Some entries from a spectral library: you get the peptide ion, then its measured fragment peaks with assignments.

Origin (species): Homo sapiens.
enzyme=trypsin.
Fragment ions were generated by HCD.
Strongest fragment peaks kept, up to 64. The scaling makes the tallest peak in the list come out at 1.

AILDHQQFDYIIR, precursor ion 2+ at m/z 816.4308
110.072:0.564 <immonium H>
129.102:0.155
136.076:0.117 <immonium Y>
147.113:0.121
157.134:0.798 <a2>
175.119:0.803 <y1>
185.129:0.817 <b2>
199.181:0.225 <internal-IL-CO>
225.098:0.108 <internal-DH-CO>
227.175:0.136 <internal-IL>
253.093:0.271 <internal-DH>
266.125:0.170 <internal-HQ>
271.176:0.121 <y2-NH3>
284.197:0.263
288.203:0.955 <y2>
298.212:0.104 <b3>
347.229:0.438
355.234:0.429
366.177:0.191 <internal-LDH>
401.287:0.181 <y3>
424.256:0.132
425.258:0.148
441.327:0.109
442.267:0.134
443.270:0.147
460.313:0.172
461.316:0.224
467.305:0.132
468.317:0.109
469.321:0.152
522.303:0.351 <a5>
532.354:0.212
537.340:0.220
538.343:0.495
550.298:0.346 <b5>
555.349:0.120
556.353:0.291
564.351:0.977 <y4>
567.325:0.155
592.796:0.134
610.314:1.000 <y9(2+)>
645.437:0.138
651.426:0.108
659.318:0.143 <y10-NH3(2+)>
667.828:0.404 <y10(2+)>
678.357:0.311 <b6>
679.375:0.286 <y5>
715.366:0.128 <y11-H2O(2+)>
715.860:0.211 <y11-NH3(2+)>
724.370:0.673 <y11(2+)>
780.911:0.127 <y12(2+)>
797.533:0.185
806.416:0.137 <b7>
807.427:0.311 <p-H2O(2+)>
807.923:0.462 <p-NH3(2+)>
826.446:0.442 <y6>
954.504:0.870 <y7>
1064.552:0.106 <y8-H2O>
1065.541:0.221 <y8-NH3>
1068.511:0.221 <b9>
1082.563:0.866 <y8>
1219.623:0.381 <y9>
1334.650:0.347 <y10>
1447.734:0.160 <y11>
Match confidence: almost certain

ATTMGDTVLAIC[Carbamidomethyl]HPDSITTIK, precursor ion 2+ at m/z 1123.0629
129.102:0.135 <y1-H2O>
136.076:0.154
147.113:0.207 <y1>
175.119:0.203
201.123:0.120 <internal-TV>
222.566:0.107
238.119:0.091
256.129:0.429 <b3-H2O>
260.198:0.115 <y2>
274.140:0.135 <b3>
339.203:0.136
357.213:0.122
361.245:0.153 <y3>
405.144:0.154 <internal-TMGD>
462.293:0.300 <y4>
506.192:0.102
577.228:0.112 <b6>
628.341:0.166
642.254:0.119
660.264:0.201 <b7-H2O>
662.409:0.220 <y6>
678.274:0.214 <b7>
734.895:0.086 <y13(2+)>
741.322:0.201
759.332:0.316 <b8-H2O>
777.346:0.187 <b8>
779.353:0.094
834.954:0.137 <y15(2+)>
854.408:0.142
872.418:0.189 <b9-H2O>
874.489:1.000 <y8>
876.409:0.087
890.426:0.134 <b9>
894.418:0.096
921.482:0.108
942.960:0.123
943.456:0.280 <b10-H2O>
961.467:0.150 <b10>
975.453:0.090
986.500:0.111 <y18(2+)>
1007.471:0.104
1011.548:0.407 <y9>
1025.478:0.125
1037.023:0.100 <y19(2+)>
1090.562:0.092
1105.560:0.094
1114.059:0.159 <p-H2O(2+)>
1126.551:0.311
1171.578:0.794 <y10>
1191.580:0.113
1209.603:0.087
1255.590:0.101
1284.665:0.616 <y11>
1341.608:0.132
1355.701:0.947 <y12>
1371.639:0.143 <b13>
1454.701:0.091
1468.787:0.848 <y13>
1488.681:0.105
1567.857:0.188 <y14>
1588.725:0.096
1668.905:0.113 <y15>
1787.827:0.088
1840.957:0.129 <y17>
Match confidence: almost certain